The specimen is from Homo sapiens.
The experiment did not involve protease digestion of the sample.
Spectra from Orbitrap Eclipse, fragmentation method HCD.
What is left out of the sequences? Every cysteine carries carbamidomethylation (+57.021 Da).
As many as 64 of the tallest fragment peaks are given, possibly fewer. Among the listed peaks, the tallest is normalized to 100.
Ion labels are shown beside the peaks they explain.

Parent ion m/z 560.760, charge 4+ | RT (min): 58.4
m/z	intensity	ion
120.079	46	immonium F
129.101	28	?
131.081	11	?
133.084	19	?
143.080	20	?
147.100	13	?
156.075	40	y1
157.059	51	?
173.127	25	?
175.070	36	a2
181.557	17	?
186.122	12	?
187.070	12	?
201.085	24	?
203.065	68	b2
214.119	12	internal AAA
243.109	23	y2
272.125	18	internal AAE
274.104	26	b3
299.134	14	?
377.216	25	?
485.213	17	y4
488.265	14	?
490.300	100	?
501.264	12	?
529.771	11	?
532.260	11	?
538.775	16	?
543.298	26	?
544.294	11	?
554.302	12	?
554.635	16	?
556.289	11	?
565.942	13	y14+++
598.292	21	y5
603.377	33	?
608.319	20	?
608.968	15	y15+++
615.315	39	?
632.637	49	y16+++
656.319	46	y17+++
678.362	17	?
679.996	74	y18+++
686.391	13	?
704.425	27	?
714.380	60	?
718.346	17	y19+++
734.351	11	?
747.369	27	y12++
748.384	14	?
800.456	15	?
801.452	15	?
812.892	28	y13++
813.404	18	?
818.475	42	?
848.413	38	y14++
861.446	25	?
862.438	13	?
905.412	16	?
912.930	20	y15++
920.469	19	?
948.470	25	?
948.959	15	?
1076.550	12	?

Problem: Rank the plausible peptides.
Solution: {"SDAAAEAMGKFKQCFLNQSH": "very high"}
Likely also present: KGTDVNVFNTILTTR (3+, m/z 560.31): 186.122 is b2 | 377.216 is y3 | 490.300 is y4 | 615.315 is b6 | 714.380 is b7 | 818.475 is y7 | 861.446 is b8